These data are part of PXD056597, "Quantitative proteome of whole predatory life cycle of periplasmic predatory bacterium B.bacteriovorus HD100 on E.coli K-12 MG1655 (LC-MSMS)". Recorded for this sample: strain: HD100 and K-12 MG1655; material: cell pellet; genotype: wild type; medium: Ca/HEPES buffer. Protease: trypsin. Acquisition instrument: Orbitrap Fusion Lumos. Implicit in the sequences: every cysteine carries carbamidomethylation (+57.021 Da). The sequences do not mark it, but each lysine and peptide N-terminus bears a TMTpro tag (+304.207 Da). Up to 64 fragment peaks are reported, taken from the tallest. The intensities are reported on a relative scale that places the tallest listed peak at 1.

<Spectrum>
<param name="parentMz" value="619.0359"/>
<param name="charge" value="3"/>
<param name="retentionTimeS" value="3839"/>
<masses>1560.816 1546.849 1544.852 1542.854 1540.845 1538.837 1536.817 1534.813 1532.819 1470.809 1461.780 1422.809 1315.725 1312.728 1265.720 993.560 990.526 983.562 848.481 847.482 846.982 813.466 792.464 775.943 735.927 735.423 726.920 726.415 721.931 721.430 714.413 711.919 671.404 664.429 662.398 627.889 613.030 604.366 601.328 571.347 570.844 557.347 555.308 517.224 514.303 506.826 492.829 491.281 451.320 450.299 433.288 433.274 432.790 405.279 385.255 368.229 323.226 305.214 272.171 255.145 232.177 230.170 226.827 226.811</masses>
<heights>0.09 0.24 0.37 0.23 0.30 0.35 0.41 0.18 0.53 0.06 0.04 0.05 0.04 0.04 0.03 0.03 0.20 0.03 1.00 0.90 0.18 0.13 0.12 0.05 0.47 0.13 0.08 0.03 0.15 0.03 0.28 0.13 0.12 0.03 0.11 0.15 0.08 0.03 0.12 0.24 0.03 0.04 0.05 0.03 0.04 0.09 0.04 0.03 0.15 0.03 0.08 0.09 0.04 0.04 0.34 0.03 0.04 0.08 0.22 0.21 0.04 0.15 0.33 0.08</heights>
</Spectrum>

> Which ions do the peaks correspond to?
y2: 272.171
y3: 385.255
y4: 514.303
y5: 601.328
y6: 714.413
y8: 990.526
y9: 1422.809
y9(2+): 711.919
b1: 433.274
b2(2+): 433.288
b3(2+): 506.826
b4(2+): 571.347
b5(2+): 627.889
b6(2+): 671.404
b7(2+): 735.927
b8(2+): 792.464
y2-NH3: 255.145
y3-NH3: 368.229
b6-H2O(2+): 662.398
b7-H2O(2+): 726.920
a1: 405.279
precursor-H2O(3+): 613.030
whole tag: 305.214

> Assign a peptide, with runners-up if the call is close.
#1 QKFELSEIPR | 99%